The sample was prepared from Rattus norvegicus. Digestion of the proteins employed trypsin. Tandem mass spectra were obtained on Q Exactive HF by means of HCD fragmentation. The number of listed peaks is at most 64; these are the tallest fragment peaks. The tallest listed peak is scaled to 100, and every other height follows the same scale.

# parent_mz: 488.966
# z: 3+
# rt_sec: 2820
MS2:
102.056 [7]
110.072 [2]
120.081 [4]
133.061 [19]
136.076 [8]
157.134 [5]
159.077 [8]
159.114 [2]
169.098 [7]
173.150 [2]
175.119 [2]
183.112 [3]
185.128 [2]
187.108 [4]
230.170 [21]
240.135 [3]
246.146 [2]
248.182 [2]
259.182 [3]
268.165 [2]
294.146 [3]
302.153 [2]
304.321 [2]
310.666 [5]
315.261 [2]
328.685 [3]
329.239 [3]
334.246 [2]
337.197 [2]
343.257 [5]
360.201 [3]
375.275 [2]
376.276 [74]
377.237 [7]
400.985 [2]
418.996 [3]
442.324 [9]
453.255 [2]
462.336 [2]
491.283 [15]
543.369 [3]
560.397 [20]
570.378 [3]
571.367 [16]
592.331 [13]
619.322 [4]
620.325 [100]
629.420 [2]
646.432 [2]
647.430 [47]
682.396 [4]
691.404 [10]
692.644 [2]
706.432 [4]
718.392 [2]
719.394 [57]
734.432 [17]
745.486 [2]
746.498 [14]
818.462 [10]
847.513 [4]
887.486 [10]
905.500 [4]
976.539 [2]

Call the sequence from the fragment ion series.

With a charge of 3+, the precursor at m/z 488.966 amounts to 1463.876 Da as a neutral molecule.

The y-ion series, read from the C-terminus, with a start of 19.018 (water plus a proton):
y1 376.276: +357.258 = K(+229.16)
y3 560.397: +184.121 = perhaps A + L/I (order unknown)
y4 647.430: +87.033 = S
y5 746.498: +99.068 = V
Spacing between the final y ion and MH+: 718.39 = a stretch that the mass alone does not identify

b-ion ladder, read starting at the N-terminus, from a single proton (1.007):
b1 377.237: +376.230 = F with the terminal +229.16
b2 491.283: +114.046 = N
b3 620.325: +129.042 = E
b4 719.394: +99.069 = V
b5 818.462: +99.068 = V
b6 905.500: +87.038 = S
b7 976.539: +71.039 = A
From the last b ion to the whole peptide (MH+ - H2O): 470.33 = perhaps K(+229.16) + L/I (order unknown)

Given the precursor mass, the b ion at 976.539 and the y ion at 376.276 break bonds that are 113.08 apart: L/I

The peptide in the match is [TMT6plex]-FNEVVSALK[TMT6plex], at 1463.875 Da by calculation. The mass differences alone cannot distinguish L from I.

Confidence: 99%
Fragment annotation: y1 +K[TMT6plex] at 376.276, y3 +AL at 560.397, y4 +S at 647.430, y5 +V at 746.498, b1 +[TMT6plex]-F at 377.237, b2 +N at 491.283, b3 +E at 620.325, b4 +V at 719.394, b5 +V at 818.462, b6 +S at 905.500, b7 +A at 976.539, y3-NH3 at 543.369, y4-H2O at 629.420, b6-H2O at 887.486, a3 at 592.331, int(AL-CO) at 157.134, int(SA) at 159.077, int(VS-CO) at 159.114, int(VS-H2O) at 169.098, int(AL) at 185.128, int(VS) at 187.108, immonium E at 102.056, immonium F at 120.081, cleaved tag at 230.170